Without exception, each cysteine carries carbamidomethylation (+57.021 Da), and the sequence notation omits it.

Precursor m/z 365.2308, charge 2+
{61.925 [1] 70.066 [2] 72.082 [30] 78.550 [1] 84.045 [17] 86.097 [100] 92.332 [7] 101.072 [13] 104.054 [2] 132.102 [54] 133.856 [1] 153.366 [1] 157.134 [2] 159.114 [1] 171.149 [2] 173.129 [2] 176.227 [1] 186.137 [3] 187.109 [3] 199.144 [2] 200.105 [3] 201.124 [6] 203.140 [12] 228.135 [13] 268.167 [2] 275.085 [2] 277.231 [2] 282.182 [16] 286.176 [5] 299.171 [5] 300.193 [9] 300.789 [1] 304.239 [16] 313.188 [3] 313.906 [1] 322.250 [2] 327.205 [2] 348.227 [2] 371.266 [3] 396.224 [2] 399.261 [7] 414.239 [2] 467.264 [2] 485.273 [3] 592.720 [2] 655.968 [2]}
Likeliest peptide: QVIVSAI (about even)
Peak labels: {"y1": 132.102, "y2": 203.140, "b2": 228.135, "a1": 101.072, "int VS-CO": 159.114, "int VS": 187.109, "int IVS-H2O": 282.182, "int IVS": 300.193, "int VIVS": 399.261, "imm. V": 72.082, "imm. Q-NH3": 84.045, "imm. L/I": 86.097}

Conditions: Sample: Mus musculus. Protein digestion was performed with trypsin. Run on Q Exactive, fragmented with HCD.